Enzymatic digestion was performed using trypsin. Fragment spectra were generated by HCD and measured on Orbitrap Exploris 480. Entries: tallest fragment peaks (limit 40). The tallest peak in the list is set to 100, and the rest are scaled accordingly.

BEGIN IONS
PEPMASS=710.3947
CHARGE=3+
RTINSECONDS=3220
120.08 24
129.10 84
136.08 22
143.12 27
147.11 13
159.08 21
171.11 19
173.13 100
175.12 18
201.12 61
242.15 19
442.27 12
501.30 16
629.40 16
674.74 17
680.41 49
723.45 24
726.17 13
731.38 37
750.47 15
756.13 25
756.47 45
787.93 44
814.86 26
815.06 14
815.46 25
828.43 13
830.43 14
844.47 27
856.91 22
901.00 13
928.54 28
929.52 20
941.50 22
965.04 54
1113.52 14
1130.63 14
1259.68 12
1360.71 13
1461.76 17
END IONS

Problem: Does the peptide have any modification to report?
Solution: Nope.

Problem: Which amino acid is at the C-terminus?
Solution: Lysine, written K.

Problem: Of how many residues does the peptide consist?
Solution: It has 20 residues.

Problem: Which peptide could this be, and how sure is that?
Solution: SIAGLLLTTECVIADKPEKK (confidence 90%)

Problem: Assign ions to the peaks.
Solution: 147.11 (y1+) | 501.30 (y4+) | 629.40 (y5+) | 815.46 (y7+) | 928.54 (y8+) | 1130.63 (y10+) | 1259.68 (y11+) | 1360.71 (y12+) | 1461.76 (y13+) | 731.38 (y13++) | 787.93 (y14++) | 844.47 (y15++) | 901.00 (y16++) | 929.52 (y17++) | 965.04 (y18++) | 201.12 (b2+) | 442.27 (b5+) | 129.10 (y1-H2O+) | 242.15 (y4-H2O++) | 173.13 (a2+) | 143.12 (GL-CO internal) | 171.11 (GL internal)

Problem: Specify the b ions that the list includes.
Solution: b2 and b5.